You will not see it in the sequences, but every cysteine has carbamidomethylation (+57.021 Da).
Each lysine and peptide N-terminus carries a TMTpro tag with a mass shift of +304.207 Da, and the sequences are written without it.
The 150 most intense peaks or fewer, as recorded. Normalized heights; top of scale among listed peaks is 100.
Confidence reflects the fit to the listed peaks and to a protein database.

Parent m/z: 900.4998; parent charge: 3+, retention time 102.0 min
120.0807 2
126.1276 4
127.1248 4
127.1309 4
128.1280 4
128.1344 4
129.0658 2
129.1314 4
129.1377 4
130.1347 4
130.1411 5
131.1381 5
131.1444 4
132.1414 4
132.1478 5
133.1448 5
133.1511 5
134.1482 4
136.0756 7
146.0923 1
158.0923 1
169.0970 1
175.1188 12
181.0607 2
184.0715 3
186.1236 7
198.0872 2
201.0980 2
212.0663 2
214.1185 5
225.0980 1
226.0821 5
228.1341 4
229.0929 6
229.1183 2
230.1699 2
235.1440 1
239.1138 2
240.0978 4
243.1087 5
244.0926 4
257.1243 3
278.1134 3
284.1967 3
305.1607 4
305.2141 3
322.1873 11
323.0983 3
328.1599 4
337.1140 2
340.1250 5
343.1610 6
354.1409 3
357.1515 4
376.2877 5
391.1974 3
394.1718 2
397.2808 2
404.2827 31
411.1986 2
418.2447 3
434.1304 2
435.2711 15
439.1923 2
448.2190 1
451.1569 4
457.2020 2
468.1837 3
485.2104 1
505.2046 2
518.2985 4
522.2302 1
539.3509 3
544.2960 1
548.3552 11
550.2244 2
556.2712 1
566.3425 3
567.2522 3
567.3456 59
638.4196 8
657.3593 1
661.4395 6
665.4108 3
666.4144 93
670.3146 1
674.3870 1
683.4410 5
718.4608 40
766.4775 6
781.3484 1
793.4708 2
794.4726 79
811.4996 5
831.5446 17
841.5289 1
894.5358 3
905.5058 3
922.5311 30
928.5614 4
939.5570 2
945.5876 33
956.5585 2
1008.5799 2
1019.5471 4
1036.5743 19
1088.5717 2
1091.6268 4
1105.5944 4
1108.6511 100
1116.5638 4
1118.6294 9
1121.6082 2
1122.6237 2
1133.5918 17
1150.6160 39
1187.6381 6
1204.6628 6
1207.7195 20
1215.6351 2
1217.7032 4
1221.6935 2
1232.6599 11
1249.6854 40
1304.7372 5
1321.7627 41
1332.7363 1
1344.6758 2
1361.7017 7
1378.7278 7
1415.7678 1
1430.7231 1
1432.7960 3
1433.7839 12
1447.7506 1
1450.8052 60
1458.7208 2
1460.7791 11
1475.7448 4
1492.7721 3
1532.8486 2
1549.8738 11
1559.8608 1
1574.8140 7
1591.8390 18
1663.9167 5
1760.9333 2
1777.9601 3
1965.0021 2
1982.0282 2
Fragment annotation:
175.1188: y1
322.1873: y2
435.2711: y3
548.3552: y4
661.4395: y5
718.4608: y6
831.5446: y7
945.5876: y8
1108.6511: y9
1207.7195: y10
1321.7627: y11
1450.8052: y12
1549.8738: y13
1663.9167: y14
1777.9601: y15
404.2827: b1
567.3456: b2
666.4144: b3
794.4726: b4
922.5311: b5
1036.5743: b6
1150.6160: b7
1249.6854: b8
1378.7278: b9
1492.7721: b10
1591.8390: b11
1982.0282: b14
158.0923: y1-NH3
305.1607: y2-NH3
418.2447: y3-NH3
928.5614: y8-NH3
1091.6268: y9-NH3
1304.7372: y11-NH3
1432.7960: y12-H2O
1433.7839: y12-NH3
1532.8486: y13-NH3
1760.9333: y15-NH3
905.5058: b5-NH3
1019.5471: b6-NH3
1133.5918: b7-NH3
1232.6599: b8-NH3
1361.7017: b9-NH3
1475.7448: b10-NH3
1574.8140: b11-NH3
1965.0021: b14-NH3
376.2877: a1
539.3509: a2
638.4196: a3
766.4775: a4
894.5358: a5
1008.5799: a6
1122.6237: a7
1221.6935: a8
186.1236: internal NV-CO
201.0980: internal NN-CO
214.1185: internal NV
226.0821: internal EN-H2O
228.1341: internal VQ
229.0929: internal NN
229.1183: internal VE
243.1087: internal QN
244.0926: internal EN
257.1243: internal QQ
278.1134: internal YN
284.1967: internal LGL
328.1599: internal NNV
343.1610: internal NVE
357.1515: internal QNN
391.1974: internal YVQ
397.2808: internal LGLI
448.2190: internal YNLG
457.2020: internal NNVE
485.2104: internal QQNN
120.0807: immonium F
136.0756: immonium Y
305.2141: whole tag
126.1276: tag reporter
127.1248: tag reporter
127.1309: tag reporter
128.1280: tag reporter
128.1344: tag reporter
129.1314: tag reporter
129.1377: tag reporter
130.1347: tag reporter
130.1411: tag reporter
131.1381: tag reporter
131.1444: tag reporter
132.1414: tag reporter
132.1478: tag reporter
133.1448: tag reporter
133.1511: tag reporter
134.1482: tag reporter
Best match: VYVQQNNVENVYNLGLIIFR
Match confidence: 99%
Molecular formula: C118[13C]7H196N30[15N]2O34
Error: +0.3 ppm
Backbone bonds with an ion: 19 of 19
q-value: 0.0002
Protein: Cullin-3 (Cul3, B5DF89)
Location: 129-148
Species: Rattus norvegicus
Measured neutral mass: 2698.478 Da
Stretches of unproven order: none

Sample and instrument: This one is from Rattus norvegicus. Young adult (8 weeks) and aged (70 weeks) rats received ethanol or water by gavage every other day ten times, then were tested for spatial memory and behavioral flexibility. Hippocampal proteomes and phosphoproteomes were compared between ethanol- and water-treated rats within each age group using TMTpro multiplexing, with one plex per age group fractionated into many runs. Conditions of this sample: material: hippocampus; time: young adult (8 weeks old at start); tmt mix: ethanol gavage and water gavage rats; fraction: 17. Digestion protease: trypsin. For these measurements the instrument was Q Exactive HF.